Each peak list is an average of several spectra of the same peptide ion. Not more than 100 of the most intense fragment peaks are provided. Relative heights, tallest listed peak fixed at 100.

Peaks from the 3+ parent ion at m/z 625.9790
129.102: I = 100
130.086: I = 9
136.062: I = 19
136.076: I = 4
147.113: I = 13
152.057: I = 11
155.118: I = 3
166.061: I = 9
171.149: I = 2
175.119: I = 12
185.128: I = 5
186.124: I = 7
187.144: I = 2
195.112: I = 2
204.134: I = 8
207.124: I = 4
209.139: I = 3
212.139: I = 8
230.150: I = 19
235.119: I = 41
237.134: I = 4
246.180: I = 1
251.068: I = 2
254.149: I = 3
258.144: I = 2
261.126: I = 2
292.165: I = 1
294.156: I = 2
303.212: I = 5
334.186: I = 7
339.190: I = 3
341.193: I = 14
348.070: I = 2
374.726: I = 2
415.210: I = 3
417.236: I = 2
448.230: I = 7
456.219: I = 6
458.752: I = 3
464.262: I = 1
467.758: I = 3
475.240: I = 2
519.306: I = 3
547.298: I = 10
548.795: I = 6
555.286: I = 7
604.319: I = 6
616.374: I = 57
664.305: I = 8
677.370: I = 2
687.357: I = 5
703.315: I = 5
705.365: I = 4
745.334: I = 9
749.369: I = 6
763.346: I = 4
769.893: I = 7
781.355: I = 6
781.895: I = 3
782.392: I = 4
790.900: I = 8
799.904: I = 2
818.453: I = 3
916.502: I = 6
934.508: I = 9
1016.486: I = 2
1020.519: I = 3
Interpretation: TKPHVNVGT[Phospho]IGHVDHGK - 0.99
Calculated mass: 1874.9152 Da | Matched intensity: 40% | Bonds covered: 10 of 16 | Residues the ladder does not order: T1-K2, P3-H4, V5-N6, V7-G8, T9-I10, G11-H12
Peak labels:
- y1-H2O, 129.102
- b2, 230.150
- y3, 341.193
- y1, 147.113
- y1-NH3, 130.086
- b2-H2O, 212.139
- y2, 204.134
- y2-H2O, 186.124
- y5, 555.286
- b9-H3PO4, 916.502
- y7, 749.369
- y4, 456.219
- b6++, 339.190
- b9-H3PO4++, 458.752
- b6, 677.370
- b8++, 417.236
- b4, 464.262

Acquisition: The sample material stems from Escherichia coli. The data were collected using HCD fragmentation.